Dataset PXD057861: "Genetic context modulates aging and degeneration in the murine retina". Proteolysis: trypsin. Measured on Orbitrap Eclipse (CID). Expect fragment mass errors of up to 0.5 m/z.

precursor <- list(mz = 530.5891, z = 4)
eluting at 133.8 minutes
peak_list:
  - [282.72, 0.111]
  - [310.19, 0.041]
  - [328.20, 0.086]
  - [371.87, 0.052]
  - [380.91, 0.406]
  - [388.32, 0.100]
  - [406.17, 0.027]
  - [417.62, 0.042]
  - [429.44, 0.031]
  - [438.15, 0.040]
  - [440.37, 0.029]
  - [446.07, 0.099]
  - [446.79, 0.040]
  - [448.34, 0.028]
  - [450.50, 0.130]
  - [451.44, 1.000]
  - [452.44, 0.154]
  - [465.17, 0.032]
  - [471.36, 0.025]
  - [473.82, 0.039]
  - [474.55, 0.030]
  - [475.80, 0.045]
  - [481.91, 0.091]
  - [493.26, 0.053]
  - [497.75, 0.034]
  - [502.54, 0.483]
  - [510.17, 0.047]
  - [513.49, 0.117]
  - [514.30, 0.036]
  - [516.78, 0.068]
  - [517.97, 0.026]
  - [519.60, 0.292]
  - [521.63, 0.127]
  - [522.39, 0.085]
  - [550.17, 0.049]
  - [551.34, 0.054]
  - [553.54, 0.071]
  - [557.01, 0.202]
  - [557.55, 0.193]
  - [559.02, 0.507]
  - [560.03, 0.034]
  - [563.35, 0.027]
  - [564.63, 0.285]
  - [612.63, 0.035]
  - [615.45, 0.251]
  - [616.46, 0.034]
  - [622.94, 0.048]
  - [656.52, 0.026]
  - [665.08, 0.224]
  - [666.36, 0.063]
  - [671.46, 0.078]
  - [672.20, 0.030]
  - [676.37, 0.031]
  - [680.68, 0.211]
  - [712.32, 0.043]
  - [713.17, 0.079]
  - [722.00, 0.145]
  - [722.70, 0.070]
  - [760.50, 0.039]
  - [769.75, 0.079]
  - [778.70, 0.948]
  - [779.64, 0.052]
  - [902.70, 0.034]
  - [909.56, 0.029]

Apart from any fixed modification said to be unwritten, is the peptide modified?
Yes, this peptide has acetylation on the N-terminus, a TMTpro tag on K4 and a TMTpro tag on K13.

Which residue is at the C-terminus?
K, lysine.

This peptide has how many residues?
The peptide is 13 residues long.

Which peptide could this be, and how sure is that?
(+42.01)-ATLK(+304.21)DQLIVNLLK(+304.21) (99%)

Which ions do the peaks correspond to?
451.44: y1, 778.70: b11^2, 559.02: y7^2 or b7^2, 502.54: y6^2 or b6^2, 380.91: b4^2, 564.63: y2, 615.45: b8^2, 665.08: b9^2, 680.68: y9^2, 452.44: y1 13C, 722.00: b10^2, 282.72: y2^2, 446.07: y5^2, 328.20: b3, 760.50: b4